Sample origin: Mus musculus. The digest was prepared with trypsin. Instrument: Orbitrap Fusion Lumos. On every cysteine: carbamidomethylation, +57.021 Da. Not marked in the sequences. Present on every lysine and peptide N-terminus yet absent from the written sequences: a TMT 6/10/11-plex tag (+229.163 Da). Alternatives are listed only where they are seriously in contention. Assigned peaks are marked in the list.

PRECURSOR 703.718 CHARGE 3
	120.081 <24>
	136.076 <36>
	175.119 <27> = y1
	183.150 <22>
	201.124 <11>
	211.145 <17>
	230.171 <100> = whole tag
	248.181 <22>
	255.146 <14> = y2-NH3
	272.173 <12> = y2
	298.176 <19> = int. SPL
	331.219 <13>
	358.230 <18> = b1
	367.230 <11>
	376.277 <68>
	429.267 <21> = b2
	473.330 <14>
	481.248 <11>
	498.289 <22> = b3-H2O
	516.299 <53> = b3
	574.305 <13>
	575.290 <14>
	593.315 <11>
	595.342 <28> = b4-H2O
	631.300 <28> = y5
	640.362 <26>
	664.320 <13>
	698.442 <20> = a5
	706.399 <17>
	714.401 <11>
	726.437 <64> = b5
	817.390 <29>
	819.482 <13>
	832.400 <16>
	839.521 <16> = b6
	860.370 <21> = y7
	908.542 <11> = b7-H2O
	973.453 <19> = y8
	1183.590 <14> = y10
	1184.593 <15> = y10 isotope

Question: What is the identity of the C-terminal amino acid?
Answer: Arginine, R.

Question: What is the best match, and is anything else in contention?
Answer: QASPLISPLLNDQACPR
ID confidence: secure, 99%

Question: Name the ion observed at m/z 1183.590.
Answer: At m/z 1183.590 the ion is y10, which denotes the last 10 residues (PLLNDQACPR), charge 1+.

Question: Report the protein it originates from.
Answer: FERM, ARHGEF and pleckstrin domain-containing protein 1 (Farp1, F8VPU2), residues 510 to 526.